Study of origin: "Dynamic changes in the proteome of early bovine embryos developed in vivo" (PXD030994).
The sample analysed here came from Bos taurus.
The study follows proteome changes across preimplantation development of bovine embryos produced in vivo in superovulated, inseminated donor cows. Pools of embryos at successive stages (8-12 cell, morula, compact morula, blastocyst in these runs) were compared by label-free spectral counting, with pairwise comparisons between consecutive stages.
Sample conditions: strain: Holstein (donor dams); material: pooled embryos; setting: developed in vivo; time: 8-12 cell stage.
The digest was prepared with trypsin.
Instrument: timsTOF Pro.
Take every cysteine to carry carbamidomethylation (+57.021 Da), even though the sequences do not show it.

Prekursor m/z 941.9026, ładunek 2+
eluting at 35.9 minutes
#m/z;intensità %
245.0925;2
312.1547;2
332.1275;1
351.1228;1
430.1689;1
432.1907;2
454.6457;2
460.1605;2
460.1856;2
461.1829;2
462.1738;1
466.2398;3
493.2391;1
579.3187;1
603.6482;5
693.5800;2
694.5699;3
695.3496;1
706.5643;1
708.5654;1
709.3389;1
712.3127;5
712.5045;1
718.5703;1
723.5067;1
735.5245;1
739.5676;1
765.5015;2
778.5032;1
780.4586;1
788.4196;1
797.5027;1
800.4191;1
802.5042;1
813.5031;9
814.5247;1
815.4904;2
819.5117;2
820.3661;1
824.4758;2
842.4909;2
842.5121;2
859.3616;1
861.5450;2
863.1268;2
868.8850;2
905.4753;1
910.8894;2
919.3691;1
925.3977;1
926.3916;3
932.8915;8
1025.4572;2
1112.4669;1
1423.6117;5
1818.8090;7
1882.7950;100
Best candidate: M[Oxidation]PSQPDVSSDEDIQYR (0.90)
Error: -7.7 ppm | Share of listed intensity explained: 62% | Bonds covered: 7 of 15 | Observed mass: 1881.791 Da
Peak identities: 245.0925 = b2, 332.1275 = b3, 460.1856 = b4, 466.2398 = y3, 493.2391 = b5-CH4SO, 579.3187 = y4, 712.3127 = y12^2, 859.3616 = y15-H2O^2, 932.8915 = precursor-H2O^2, 1025.4572 = y8, 1112.4669 = y9, 1423.6117 = y12, 1882.7950 = precursor